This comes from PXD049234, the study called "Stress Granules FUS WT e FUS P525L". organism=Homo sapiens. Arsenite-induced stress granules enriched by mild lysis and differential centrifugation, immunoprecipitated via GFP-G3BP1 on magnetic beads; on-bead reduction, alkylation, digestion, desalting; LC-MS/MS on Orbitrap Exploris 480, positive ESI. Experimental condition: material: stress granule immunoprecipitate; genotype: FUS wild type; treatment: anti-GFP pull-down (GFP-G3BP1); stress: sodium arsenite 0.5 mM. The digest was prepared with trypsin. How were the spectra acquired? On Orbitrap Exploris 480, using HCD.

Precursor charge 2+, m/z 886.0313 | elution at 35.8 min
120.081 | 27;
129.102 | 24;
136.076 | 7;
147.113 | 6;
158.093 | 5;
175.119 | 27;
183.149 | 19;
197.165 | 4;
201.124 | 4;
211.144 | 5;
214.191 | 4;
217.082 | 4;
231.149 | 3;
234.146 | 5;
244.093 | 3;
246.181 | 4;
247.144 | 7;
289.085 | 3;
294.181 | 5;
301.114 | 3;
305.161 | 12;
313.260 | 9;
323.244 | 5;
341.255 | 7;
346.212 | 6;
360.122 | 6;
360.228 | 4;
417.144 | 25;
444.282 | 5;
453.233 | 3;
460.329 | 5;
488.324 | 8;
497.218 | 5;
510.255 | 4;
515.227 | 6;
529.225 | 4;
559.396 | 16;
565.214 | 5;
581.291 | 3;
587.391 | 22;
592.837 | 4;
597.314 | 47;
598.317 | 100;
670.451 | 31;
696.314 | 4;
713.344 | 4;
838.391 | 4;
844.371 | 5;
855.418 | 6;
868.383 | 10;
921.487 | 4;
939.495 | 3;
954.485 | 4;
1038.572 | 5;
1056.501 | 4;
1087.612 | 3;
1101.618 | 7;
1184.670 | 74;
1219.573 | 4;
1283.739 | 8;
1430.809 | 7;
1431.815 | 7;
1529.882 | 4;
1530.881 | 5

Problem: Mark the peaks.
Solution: 120.08: immonium F, 129.10: y1-H2O, 147.11: y1, 214.19: a2, 246.18: y2, 313.26: a3, 323.24: b3-H2O, 341.26: b3, 346.21: internal VFV, 360.23: internal IVF, 460.33: a4, 488.32: b4, 515.23: internal PGC[Carbamidomethyl]SI, 559.40: a5, 587.39: b5, 592.84: y11++, 670.45: y6, 1087.61: y10, 1101.62: b10, 1184.67: y11, 1283.74: y12, 1430.81: y13, 1431.82: y13 isotope, 1529.88: y14, 1530.88: y14 isotope

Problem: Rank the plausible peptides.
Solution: KIVFVPGC[Carbamidomethyl]SIPLTIVK, secure, 99%

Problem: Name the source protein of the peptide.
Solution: Arginine--tRNA ligase, cytoplasmic (RARS1, P54136), residues 362 to 377.

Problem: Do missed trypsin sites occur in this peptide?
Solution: 1 in total, after K1.

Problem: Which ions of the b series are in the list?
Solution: b3, b4, b5 and b10.